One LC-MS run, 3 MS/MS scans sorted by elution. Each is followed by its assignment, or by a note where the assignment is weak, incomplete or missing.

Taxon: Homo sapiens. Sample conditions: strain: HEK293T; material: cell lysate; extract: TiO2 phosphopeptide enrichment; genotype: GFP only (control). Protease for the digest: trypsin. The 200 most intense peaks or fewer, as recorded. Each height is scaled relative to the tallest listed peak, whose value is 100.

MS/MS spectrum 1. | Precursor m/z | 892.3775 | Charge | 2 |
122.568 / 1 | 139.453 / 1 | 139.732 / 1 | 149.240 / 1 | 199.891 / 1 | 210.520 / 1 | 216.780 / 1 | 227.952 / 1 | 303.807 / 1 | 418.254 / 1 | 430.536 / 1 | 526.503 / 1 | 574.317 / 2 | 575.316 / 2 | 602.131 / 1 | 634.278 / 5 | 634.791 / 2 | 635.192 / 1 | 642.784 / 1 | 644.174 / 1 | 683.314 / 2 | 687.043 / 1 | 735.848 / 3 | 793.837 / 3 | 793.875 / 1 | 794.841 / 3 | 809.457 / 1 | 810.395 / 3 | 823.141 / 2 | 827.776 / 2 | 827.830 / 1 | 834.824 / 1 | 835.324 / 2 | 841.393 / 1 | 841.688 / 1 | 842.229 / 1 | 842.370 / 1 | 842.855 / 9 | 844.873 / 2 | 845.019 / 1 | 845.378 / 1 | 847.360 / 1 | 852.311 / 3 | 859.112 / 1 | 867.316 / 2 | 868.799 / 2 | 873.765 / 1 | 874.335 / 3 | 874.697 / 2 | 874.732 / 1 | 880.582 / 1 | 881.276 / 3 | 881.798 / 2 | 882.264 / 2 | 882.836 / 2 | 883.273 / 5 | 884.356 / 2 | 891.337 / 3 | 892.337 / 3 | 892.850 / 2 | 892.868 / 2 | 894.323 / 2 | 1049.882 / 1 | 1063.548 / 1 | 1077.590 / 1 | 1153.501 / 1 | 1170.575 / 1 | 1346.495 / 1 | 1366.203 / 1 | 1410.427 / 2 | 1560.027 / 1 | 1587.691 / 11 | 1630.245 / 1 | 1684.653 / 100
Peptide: unassigned
Observed mass: 1782.740 Da

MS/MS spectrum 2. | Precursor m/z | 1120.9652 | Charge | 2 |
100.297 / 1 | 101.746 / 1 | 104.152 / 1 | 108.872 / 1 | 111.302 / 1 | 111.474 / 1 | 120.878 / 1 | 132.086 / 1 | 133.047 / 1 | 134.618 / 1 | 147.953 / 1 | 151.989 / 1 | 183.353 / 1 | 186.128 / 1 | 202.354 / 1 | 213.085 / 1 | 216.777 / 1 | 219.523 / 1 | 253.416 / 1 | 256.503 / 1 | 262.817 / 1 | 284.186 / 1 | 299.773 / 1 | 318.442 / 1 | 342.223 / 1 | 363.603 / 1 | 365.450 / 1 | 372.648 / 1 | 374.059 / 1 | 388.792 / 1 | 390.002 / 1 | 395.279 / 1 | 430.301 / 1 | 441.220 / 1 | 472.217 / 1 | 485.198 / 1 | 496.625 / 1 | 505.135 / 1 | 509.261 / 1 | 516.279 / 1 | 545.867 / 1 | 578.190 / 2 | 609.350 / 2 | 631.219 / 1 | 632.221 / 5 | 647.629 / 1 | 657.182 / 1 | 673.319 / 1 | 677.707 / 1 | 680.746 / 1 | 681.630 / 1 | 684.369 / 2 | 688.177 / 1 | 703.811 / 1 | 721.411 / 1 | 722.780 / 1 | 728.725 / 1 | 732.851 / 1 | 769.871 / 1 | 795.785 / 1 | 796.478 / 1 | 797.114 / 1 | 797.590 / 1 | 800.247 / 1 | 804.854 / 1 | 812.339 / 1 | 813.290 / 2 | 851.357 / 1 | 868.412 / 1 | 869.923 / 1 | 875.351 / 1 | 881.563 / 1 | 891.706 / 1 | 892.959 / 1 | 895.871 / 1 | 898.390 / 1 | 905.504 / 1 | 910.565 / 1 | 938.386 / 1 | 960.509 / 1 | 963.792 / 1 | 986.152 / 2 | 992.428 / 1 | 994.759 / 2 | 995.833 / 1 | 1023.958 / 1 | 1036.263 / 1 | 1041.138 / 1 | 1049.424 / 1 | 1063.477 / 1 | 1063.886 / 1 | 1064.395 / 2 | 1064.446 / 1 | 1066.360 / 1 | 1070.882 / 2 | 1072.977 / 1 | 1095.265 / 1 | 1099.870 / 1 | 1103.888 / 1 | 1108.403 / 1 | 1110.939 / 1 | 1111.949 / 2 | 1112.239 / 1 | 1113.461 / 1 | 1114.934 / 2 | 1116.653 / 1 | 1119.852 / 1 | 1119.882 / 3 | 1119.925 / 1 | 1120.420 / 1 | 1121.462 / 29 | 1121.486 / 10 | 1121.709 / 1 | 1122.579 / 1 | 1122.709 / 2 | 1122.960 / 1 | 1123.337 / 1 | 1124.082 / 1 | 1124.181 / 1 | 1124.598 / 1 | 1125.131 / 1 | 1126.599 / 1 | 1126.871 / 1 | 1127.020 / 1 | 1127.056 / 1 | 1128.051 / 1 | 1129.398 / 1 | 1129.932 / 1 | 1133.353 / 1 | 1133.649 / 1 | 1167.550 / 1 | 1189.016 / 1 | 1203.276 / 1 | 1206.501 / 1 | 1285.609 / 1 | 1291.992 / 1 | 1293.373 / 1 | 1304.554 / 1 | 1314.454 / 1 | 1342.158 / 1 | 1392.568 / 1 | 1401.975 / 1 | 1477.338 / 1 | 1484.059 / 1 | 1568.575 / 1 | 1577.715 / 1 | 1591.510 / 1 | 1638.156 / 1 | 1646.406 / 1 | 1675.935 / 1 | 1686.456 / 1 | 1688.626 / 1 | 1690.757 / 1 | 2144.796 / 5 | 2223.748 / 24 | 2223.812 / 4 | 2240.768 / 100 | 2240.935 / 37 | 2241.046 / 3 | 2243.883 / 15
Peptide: EEEDQPSTSATQSS(ph)PAPGQSK, very weak; else EEEDQPSTSATQS(ph)SPAPGQSK, very weak
The doubt is over which residue is modified.
Observed mass: 2239.916 Da
Assigned peaks, taking the likeliest candidate: 1111.949 precursor-H2O++ | 684.369 y7 | 631.219 b5 | 516.279 y5 | 938.386 y9 | 1049.424 y10-NH3 | 851.357 y8

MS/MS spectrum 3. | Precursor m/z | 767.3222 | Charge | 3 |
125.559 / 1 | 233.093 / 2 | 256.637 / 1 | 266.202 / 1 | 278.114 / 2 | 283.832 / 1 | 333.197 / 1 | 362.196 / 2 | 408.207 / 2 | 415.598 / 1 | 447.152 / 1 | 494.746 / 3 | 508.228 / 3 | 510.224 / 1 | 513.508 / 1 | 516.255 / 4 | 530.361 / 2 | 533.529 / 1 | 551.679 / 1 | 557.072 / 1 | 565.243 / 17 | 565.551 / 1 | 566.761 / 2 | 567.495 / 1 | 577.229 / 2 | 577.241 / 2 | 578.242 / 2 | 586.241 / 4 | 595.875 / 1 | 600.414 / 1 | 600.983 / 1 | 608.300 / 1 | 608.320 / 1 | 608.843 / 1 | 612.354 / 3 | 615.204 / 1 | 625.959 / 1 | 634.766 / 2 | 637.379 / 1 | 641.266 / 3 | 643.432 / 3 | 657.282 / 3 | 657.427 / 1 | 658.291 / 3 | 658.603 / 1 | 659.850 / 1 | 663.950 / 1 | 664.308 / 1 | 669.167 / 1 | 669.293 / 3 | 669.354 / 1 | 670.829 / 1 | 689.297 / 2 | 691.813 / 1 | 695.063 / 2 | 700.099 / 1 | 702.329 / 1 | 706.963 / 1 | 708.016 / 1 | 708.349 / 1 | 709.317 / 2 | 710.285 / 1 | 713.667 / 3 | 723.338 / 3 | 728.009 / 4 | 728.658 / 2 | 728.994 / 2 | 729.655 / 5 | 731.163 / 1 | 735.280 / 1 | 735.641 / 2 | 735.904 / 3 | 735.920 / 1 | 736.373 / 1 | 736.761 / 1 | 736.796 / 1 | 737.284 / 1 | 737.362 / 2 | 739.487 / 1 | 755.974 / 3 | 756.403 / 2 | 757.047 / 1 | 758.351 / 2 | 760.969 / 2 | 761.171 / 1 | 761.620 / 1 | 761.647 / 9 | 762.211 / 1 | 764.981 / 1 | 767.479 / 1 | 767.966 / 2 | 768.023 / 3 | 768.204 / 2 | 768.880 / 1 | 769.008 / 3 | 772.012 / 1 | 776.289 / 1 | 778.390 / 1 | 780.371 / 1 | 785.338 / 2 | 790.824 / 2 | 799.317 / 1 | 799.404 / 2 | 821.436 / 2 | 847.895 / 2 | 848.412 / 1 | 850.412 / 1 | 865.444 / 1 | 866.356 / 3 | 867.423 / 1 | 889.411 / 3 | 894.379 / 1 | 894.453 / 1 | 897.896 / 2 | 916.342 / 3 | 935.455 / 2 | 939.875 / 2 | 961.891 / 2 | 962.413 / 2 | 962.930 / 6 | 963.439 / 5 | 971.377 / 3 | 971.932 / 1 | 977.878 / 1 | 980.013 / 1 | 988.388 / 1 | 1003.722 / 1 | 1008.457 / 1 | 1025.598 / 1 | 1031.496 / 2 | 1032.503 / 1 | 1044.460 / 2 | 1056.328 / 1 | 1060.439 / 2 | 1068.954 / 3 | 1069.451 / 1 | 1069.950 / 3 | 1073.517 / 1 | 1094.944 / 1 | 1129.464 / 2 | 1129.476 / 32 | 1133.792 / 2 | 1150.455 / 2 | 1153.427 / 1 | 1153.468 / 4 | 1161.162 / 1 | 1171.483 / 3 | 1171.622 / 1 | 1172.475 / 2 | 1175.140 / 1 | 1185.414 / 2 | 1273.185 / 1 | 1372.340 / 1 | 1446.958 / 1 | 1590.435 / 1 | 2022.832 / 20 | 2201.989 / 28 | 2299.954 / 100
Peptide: YNTEGRVS(ph)PSPS(ph)QESLSSSK, strong; else YNTEGRVS(ph)PSPSQES(ph)LSSSK, very weak
The doubt is over which residue is modified.
Backbone bonds with an ion: 9 of 19; Species: Homo sapiens; Observed mass: 2298.945 Da
Assigned peaks, taking the likeliest candidate: 2299.954 precursor | 1129.476 y10 | 2022.832 y18 | 565.243 y10++ | 761.647 precursor-NH3+++ | 962.930 y18-H3PO4++ | 963.439 y18-H3PO4++ isotope | 586.241 b10++ | 516.255 y10-H3PO4++ | 1153.468 b10-H2O | 889.411 b8-H3PO4 | 657.282 y12++ | 1171.483 b10 | 669.293 b12-H3PO4++ | 1069.950 y19++ 2nd isotope | 1068.954 y19++ | 641.266 y17+++ | 1031.496 y10-H3PO4 | 577.241 b10-H2O++ | 1060.439 y19-NH3++ | 847.895 y16-H3PO4++ | 634.766 b11++ | 278.114 b2 | 408.207 y4 | 737.362 y7 | 897.896 b16-H3PO4++ | 1069.451 y19++ isotope | 608.300 y12-H3PO4++ | 608.320 y6 | 1032.503 y10-H3PO4 isotope | 1073.517 b10-H3PO4 | 848.412 y8-NH3